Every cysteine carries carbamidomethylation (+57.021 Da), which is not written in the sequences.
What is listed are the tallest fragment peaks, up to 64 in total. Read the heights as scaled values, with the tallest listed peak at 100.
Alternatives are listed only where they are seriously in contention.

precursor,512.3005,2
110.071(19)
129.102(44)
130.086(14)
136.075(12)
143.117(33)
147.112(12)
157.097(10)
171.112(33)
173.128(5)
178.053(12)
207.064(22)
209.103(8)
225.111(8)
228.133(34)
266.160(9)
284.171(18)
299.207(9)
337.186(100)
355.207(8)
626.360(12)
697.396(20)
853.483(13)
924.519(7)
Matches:
#1 VAGVASALAHK (almost certain, 99%)
Monoisotopic mass: 1022.5873 Da
Backbone bonds with an ion: 8 of 10
Residues whose order the peaks leave open: S6-L8
Peak labels: 129.102 = y1-H2O | 228.133 = b3 | 143.117 = a2 | 171.112 = b2 | 697.396 = y7 | 110.071 = imm H | 284.171 = y2 | 130.086 = y1-NH3 | 853.483 = y9 | 147.112 = y1 | 626.360 = y6 | 157.097 = internal GV | 266.160 = y2-H2O | 209.103 = internal AH | 355.207 = y3 | 924.519 = y10

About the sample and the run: Taxon: Rattus norvegicus. Experimental condition: method: nanoLC-MS/MS, data-dependent acquisition, label-free. Digestion was done with trypsin.